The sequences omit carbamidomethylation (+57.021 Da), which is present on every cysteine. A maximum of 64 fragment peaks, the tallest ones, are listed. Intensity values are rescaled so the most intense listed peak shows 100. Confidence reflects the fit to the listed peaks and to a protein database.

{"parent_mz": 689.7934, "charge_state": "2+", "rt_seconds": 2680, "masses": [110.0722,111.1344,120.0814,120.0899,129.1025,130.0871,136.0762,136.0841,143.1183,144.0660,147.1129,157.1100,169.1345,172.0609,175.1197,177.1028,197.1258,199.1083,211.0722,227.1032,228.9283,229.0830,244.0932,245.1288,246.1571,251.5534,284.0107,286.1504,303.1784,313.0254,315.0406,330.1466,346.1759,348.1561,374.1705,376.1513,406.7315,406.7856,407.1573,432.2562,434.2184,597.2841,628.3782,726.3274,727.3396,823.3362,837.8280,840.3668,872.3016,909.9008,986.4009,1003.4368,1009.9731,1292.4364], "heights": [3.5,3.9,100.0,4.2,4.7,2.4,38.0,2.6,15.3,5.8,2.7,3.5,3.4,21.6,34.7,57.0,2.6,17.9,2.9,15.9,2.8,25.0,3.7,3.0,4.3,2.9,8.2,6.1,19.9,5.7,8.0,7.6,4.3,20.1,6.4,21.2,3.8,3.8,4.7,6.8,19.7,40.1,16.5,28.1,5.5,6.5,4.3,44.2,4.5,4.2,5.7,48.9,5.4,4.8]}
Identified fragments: 175.1197 is y1, 303.1784 is y2, 434.2184 is y3, 597.2841 is y4, 726.3274 is y5, 840.3668 is y6, 1003.4368 is y7, 172.0609 is b1, 229.0830 is b2, 376.1513 is b3, 157.1100 is y1-18, 286.1504 is y2-17, 823.3362 is y6-17, 986.4009 is y7-17, 211.0722 is b2-18, 144.0660 is a1, 348.1561 is a3, 244.0932 is int. NE, 407.1573 is int. YNE, 120.0814 is immonium F, 136.0762 is immonium Y
First choice: [+42.0106]-EGFYNEYMQR, very strong
Modifications: acetylation on the N-terminus; Intensity explained: 67%; Residues the ladder does not order: none

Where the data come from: Sample source (organism): Homo sapiens. Protease: trypsin. Dissociation method: HCD.